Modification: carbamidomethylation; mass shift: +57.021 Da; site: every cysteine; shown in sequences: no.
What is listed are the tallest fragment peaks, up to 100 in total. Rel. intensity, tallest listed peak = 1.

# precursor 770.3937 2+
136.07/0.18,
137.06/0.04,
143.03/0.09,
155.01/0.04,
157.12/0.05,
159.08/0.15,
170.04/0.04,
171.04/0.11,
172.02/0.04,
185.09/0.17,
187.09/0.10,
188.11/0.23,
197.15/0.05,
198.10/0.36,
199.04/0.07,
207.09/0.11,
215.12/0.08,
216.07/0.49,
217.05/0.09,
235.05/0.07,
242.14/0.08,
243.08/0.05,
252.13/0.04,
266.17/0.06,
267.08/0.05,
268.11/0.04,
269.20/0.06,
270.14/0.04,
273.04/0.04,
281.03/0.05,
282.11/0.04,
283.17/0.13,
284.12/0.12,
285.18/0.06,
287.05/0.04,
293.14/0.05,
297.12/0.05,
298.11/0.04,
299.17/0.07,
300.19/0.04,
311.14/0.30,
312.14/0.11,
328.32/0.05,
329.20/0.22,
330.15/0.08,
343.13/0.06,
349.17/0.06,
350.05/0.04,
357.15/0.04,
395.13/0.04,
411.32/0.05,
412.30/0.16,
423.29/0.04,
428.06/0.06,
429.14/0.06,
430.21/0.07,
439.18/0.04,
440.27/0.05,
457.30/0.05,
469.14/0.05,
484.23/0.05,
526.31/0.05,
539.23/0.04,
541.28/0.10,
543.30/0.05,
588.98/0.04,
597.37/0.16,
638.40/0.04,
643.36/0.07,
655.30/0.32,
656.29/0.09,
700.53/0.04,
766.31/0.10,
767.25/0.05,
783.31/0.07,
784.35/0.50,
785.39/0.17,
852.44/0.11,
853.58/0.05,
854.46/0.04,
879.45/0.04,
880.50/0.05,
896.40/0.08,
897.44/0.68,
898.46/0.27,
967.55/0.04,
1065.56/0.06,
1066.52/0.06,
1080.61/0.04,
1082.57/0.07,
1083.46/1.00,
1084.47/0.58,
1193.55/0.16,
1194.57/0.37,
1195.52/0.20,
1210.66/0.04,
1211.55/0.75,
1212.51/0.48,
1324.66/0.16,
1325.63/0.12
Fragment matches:
185.09  y(1) +R(+10)
299.17  y(2) +N
412.30  y(3) +L
541.28  y(4) +E
655.30  y(5) +N
784.35  y(6) +E
897.44  y(7) +L
1083.46  y(8) +W
1211.55  y(9) +Q
1324.66  y(10) +I
216.07  b(2) +NT
329.20  b(3) +I
457.30  b(4) +Q
643.36  b(5) +W
281.03  y(2)-H2O
395.13  y(3)-NH3
766.31  y(6)-H2O
879.45  y(7)-H2O
880.50  y(7)-NH3
1065.56  y(8)-H2O
1066.52  y(8)-NH3
1193.55  y(9)-H2O
1194.57  y(9)-NH3
597.37  y(9)-H2O(2+)
198.10  b(2)-H2O
311.14  b(3)-H2O
439.18  b(4)-H2O
188.11  a(2)
159.08  imm W
656.29  y(5) 13C
785.39  y(6) 13C
898.46  y(7) 13C
1084.47  y(8) 13C
1195.52  y(9)-NH3 13C
1212.51  y(9) 13C
1325.63  y(10) 13C
First choice: NTIQWLENELNR(+10) (99%)
PTMs: a heavy SILAC label on R12
Precursor mass error: +0.8 ppm
Matched intensity: 69%
Source protein: Kinesin-1 heavy chain (KIF5B, P33176)
Protein positions: 356-367
Protein's organism: Homo sapiens
Neutral mass: 1538.773 Da
Residues whose order the peaks leave open: N1-T2

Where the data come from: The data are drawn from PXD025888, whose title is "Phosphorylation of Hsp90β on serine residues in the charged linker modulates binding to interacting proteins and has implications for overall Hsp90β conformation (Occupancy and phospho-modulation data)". Material from Homo sapiens was analysed. Spectra were acquired on Orbitrap Fusion. Fragment m/z values are accurate only to about 0.5.